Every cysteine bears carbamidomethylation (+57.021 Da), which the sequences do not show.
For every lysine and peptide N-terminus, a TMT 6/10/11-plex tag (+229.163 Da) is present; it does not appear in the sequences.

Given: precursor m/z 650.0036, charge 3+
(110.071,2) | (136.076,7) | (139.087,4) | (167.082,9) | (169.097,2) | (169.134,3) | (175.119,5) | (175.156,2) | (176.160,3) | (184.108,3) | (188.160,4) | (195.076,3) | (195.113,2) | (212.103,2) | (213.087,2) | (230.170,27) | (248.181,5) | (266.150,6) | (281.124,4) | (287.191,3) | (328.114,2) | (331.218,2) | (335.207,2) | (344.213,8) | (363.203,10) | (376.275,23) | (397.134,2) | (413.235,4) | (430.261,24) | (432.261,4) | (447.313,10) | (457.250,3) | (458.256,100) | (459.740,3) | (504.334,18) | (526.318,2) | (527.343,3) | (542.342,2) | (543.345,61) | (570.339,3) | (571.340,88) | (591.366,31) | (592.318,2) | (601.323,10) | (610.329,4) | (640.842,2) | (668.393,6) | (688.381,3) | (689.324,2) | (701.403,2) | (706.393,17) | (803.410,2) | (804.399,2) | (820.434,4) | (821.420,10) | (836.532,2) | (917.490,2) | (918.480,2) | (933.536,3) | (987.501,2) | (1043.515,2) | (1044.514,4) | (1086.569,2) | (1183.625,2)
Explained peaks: 376.28 (y1 +K); 447.31 (y2 +A); 504.33 (y3 +G); 591.37 (y4 +S); 706.39 (y5 +D); 820.43 (y6 +N); 917.49 (y7 +P); 287.19 (b1 +G); 344.21 (b2 +G); 458.26 (b3 +N); 571.34 (b4 +L); 668.39 (b5 +P); 688.38 (y5-H2O); 803.41 (y6-NH3); 933.54 (b8-H3PO4); 430.26 (a3); 543.35 (a4); 184.11 (int PN-CO); 195.11 (int PP); 212.10 (int PN); 230.17 (intact tag)
Candidate sequences:
#1 GGNLPPVS[Phospho]PNDSGAK (prob. 0.99)
Modifications: phosphorylation on S8
Formula: C75[13C]8H137N20[15N]2O29P
Calculated mass: 1946.9869 Da
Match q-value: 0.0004
Taxon: Homo sapiens
Observed mass: 1946.989 Da

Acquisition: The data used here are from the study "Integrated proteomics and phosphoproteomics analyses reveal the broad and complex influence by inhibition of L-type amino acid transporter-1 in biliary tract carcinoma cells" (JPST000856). Sample species: Homo sapiens. Proteins were proteolysed with trypsin. Acquisition instrument: Q Exactive.